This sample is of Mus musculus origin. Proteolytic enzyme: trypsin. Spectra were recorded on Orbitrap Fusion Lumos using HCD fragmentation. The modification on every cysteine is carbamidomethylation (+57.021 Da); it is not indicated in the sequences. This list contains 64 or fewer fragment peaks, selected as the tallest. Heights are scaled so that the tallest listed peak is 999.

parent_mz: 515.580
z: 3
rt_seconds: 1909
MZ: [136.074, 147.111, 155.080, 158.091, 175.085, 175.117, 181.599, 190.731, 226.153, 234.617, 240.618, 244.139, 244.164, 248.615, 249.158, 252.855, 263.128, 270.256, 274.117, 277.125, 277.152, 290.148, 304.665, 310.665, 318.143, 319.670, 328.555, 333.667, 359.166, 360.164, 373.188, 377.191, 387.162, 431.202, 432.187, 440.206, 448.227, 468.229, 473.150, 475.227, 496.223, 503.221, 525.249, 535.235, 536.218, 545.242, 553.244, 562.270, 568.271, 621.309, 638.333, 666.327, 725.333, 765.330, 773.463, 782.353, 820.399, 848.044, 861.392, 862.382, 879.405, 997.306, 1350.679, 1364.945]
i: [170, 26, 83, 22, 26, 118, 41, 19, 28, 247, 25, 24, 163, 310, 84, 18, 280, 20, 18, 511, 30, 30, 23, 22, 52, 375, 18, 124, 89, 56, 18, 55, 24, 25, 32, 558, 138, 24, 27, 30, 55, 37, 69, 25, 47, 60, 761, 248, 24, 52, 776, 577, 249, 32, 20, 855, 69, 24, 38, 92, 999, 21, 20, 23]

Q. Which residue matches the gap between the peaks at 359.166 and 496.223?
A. With a residue mass of 137.059, histidine (H) matches the gap of 137.057.

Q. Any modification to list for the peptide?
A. Yes, it carries oxidation on W12.

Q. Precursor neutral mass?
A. Result 1543.718 Da; calc: (m/z − 1.00728) × 3.

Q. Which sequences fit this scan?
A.
1. SRDHGLPGYNAW[+15.9949]R (probable, 90%)

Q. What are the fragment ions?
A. 136.07 [immonium Y], 155.08 [int PG], 158.09 [y1-NH3], 175.12 [y1], 244.14 [b2], 248.62 [b4²⁺], 274.12 [int AW[+15.9949]], 277.13 [b5²⁺], 318.14 [int PGY], 333.67 [b6²⁺], 359.17 [b3], 360.16 [y2-NH3], 373.19 [b7-H2O²⁺], 377.19 [y2], 431.20 [y3-NH3], 432.19 [int PGYN], 440.21 [y7²⁺], 448.23 [y3], 468.23 [a4], 496.22 [b4], 503.22 [int PGYNA], 525.25 [a5], 535.24 [b5-H2O], 536.22 [b5-NH3], 545.24 [y4-NH3], 553.24 [b5], 562.27 [y4], 638.33 [a6], 666.33 [b6], 725.33 [y5], 765.33 [y6-NH3], 782.35 [y6], 820.40 [b8], 862.38 [y7-NH3], 879.41 [y7]

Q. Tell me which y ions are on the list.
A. y1, y2, y3, y4, y5, y6 and y7.

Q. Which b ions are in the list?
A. b2, b3, b4, b5, b6 and b8.

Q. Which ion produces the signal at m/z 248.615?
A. That peak, m/z 248.615, is b4²⁺: the first 4 residues (SRDH), charge 2+.

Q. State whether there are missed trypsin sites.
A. 1, located after R2.